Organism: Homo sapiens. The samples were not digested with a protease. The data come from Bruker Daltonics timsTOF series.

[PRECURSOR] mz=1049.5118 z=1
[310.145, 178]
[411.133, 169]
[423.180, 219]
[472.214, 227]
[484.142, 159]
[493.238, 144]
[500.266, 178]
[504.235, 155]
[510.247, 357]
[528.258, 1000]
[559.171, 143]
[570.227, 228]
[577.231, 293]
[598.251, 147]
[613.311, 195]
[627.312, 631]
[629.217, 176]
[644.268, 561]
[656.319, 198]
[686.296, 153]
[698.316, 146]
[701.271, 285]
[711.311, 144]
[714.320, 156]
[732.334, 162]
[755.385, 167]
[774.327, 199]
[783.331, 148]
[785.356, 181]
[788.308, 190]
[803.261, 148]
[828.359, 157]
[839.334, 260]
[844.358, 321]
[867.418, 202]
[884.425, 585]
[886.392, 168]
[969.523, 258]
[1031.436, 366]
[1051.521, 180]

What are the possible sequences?
EVVAEVQEF - confident

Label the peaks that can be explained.
mz,ion
528.258,b5
627.312,b6
884.425,b8
510.247,b5-H2O
423.180,y3
500.266,a5
755.385,b7
504.235,y4-H2O

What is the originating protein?
Vacuolar protein sorting-associated protein 45 (VPS45, Q9NRW7), residues 117 to 125.

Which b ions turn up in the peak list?
b5, b6, b7 and b8.